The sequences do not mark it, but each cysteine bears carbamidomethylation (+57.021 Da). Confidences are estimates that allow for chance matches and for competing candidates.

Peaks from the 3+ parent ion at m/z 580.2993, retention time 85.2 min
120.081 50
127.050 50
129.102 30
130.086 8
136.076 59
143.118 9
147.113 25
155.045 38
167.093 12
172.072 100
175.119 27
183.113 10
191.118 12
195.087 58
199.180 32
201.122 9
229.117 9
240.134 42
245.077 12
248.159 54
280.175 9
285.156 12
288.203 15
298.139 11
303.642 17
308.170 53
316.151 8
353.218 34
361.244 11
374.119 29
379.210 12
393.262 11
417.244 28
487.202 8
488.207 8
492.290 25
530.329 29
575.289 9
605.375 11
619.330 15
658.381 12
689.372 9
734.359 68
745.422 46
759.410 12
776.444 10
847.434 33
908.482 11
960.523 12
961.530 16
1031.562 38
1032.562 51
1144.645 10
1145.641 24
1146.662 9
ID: ESVLLSSDYSQIELR - 0.99
Modifications: none
Elemental formula: C75H123N19O28
Calculated mass: 1737.8785 Da
Precursor error: -1.4 ppm
Intensity explained: 18%
Bond coverage: 8 of 14
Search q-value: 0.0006
From protein: DNA polymerase I (polA, A0AAX1K1A8)
Location: 647-661
Organism: Streptococcus mutans
Measured neutral mass: 1737.876 Da
Residues whose order the peaks leave open: E1-V3, L4-D8
Matched peaks: 175.119 [y(1)+]; 288.203 [y(2)+]; 417.244 [y(3)+]; 530.329 [y(4)+]; 658.381 [y(5)+]; 745.422 [y(6)+]; 908.482 [y(7)+]; 316.151 [b(3)+]; 298.139 [b(3)-H2O+]; 136.076 [Y immonium]
Likely also present: GNLIGHIALIDEEITK (3+, m/z 579.33): 147.113 [y(1)+]; 172.072 [b(2)+]; 248.159 [y(2)+]; 285.156 [b(3)+]; 361.244 [y(3)+]; 619.330 [y(5)+]; 734.359 [y(6)+]; 776.444 [b(8)+]; 960.523 [y(8)+]; 1031.562 [y(9)+]; 1144.645 [y(10)+]

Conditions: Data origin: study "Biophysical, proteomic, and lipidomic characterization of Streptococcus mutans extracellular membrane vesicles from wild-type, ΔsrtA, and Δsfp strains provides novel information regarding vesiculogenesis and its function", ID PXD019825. Organism: Streptococcus mutans serotype C. The sample: material: cytoplasmic membrane; medium: Terleckyj defined medium; genotype: sfp deletion. Proteolytic enzyme: trypsin. Run on Q Exactive HF.